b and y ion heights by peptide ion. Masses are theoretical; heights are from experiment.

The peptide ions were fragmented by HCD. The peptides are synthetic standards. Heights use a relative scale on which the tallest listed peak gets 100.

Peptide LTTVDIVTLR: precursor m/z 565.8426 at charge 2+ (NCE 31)
175.119	100	y1
215.139	36	b2
288.203	2	y2
316.187	4	b3
389.251	10	y3
408.253	3	y7++
415.255	7	b4
488.319	19	y4
601.403	28	y5
643.366	3	b6
716.430	67	y6
742.435	2	b7
815.499	25	y7
916.546	48	y8
1017.594	11	y9

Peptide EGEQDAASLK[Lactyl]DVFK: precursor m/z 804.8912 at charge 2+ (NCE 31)
147.113	43	y1
187.071	42	b2
294.181	48	y2
393.250	27	y3
444.173	8	b4
508.277	43	y4
551.257	6	b10++
559.199	8	b5
630.237	3	b6
647.338	3	y11++
701.274	7	b7
708.393	43	y5
821.477	20	y6
908.509	100	y7
979.546	91	y8
1050.583	54	y9
1101.506	1	b10
1165.610	50	y10
1216.533	2	b11
1293.668	7	y11

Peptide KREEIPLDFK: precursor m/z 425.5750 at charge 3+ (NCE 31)
147.113	79	y1
205.108	1	y3++
207.627	2	b3++
272.148	35	b4++
285.203	2	b2
294.181	100	y2
310.176	68	y5++
328.690	17	b5++
377.216	9	b6++
409.208	35	y3
431.239	1	y7++
433.758	5	b7++
491.272	49	b8++
522.292	19	y4
543.289	51	b4
564.806	9	b9++
619.345	100	y5
656.373	57	b5
732.429	4	y6
866.509	1	b7
981.536	5	b8

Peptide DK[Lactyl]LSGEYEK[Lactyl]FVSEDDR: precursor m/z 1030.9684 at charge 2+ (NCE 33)
175.119	30	y1
290.146	45	y2
316.150	100	b2
405.173	13	y3
429.234	34	b3
516.266	3	b4
534.215	8	y4
621.247	58	y5
702.330	8	b6
720.316	21	y6
867.384	47	y7
1067.500	32	y8
1196.543	32	y9
1359.606	32	y10
1488.649	8	y11
1545.670	27	y12
1632.702	47	y13
1745.786	17	y14

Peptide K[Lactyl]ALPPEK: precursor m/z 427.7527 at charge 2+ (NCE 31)
147.113	48	y1
272.160	46	b2
276.155	5	y2
327.695	1	y6++
373.208	28	y3
385.245	49	b3
470.261	100	y4
482.297	9	b4
579.350	1	b5
583.345	35	y5
654.382	35	y6
708.393	4	b6

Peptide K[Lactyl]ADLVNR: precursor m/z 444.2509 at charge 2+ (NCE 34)
175.119	100	y1
272.160	22	b2
289.162	7	y2
300.174	10	b5++
344.193	3	y6++
387.187	12	b3
388.230	8	y3
501.314	30	y4
616.341	57	y5
687.378	41	y6

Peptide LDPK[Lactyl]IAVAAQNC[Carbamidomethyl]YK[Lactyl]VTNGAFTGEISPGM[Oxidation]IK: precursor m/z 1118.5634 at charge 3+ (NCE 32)
147.113	32	y1
229.118	3	b2
260.197	4	y2
281.157	4	y5++
476.279	2	b9++
526.287	30	b4
540.308	6	b10++
561.307	88	y5
597.330	4	b11++
639.371	70	b5
648.339	56	y6
710.408	38	b6
758.877	8	b13++
761.423	7	y7
809.477	100	b7
880.514	34	b8
890.465	12	y8
919.472	4	y17++
947.487	60	y9
951.551	3	b9
1048.534	33	y10
1080.044	9	b19++
1195.603	23	y11
1266.640	2	y12
1323.661	14	y13
1437.704	30	y14
1538.752	22	y15
1563.286	3	y28++
1637.820	5	y16

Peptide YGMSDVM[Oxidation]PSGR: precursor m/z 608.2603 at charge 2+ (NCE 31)
175.119	100	y1
221.092	60	b2
232.140	10	y2
282.134	1	y5++
319.172	8	y3
331.668	2	y6++
352.133	5	b3
416.225	92	y4
439.165	3	b4
498.218	13	y9++
526.729	3	y10++
554.192	2	b5
563.261	48	y5
653.260	1	b6
662.329	27	y6
777.356	25	y7
800.295	1	b7
864.388	76	y8
995.428	13	y9
1052.450	25	y10

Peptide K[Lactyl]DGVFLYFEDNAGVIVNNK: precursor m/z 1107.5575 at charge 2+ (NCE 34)
147.113	31	y1
261.156	51	y2
316.150	73	b2
373.172	100	b3
375.199	71	y3
472.240	21	b4
474.267	54	y4
587.351	46	y5
743.441	20	y7
1172.591	22	y11

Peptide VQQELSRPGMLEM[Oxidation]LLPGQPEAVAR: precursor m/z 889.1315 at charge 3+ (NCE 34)
175.119	32	y1
228.134	15	b2
356.193	7	b3
416.262	4	y4
462.749	5	y9++
642.357	15	y6
684.851	5	b12++
685.352	3	b6
827.437	8	y8
841.453	8	b7
924.490	100	y9
1037.574	8	y10
1126.567	4	b10
1368.694	4	b12